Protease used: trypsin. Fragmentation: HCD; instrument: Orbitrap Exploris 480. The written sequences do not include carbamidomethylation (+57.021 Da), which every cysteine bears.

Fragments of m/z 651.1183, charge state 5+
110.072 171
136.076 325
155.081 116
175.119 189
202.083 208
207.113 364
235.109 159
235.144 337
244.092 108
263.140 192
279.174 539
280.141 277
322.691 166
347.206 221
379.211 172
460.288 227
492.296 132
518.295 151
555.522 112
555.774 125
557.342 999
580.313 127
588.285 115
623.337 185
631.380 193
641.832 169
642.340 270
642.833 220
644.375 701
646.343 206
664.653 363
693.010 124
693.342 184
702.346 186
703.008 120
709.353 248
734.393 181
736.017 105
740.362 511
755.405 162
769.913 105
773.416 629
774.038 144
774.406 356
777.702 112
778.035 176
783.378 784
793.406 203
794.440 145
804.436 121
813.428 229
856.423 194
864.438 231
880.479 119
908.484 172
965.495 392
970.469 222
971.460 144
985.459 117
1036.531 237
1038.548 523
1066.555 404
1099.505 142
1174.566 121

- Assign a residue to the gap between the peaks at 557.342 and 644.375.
  Between the peaks lies a gap of 87.033, matching serine (S), for which the residue mass is 87.032.

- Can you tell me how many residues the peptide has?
  Number of residues: 29.

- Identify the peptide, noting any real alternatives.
  AAHVLMPHESTVEHTHVDINEMESPLATR [99%]

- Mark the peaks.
  y5	557.342
b21+++	783.378
y6	644.375
y7	773.416
y5++	279.174
b20+++	740.362
b18+++	664.653
b3	280.141
y4	460.288
y3	347.206
y1	175.119
b19+++	702.346
b6	623.337
y18+++	693.342
b4	379.211
immonium H	110.072
y6++	322.691
y7-H2O	755.405
b5	492.296
b11	1174.566
internal NE	244.092

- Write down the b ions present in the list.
  b3, b4, b5, b6, b11, b18, b19, b20 and b21.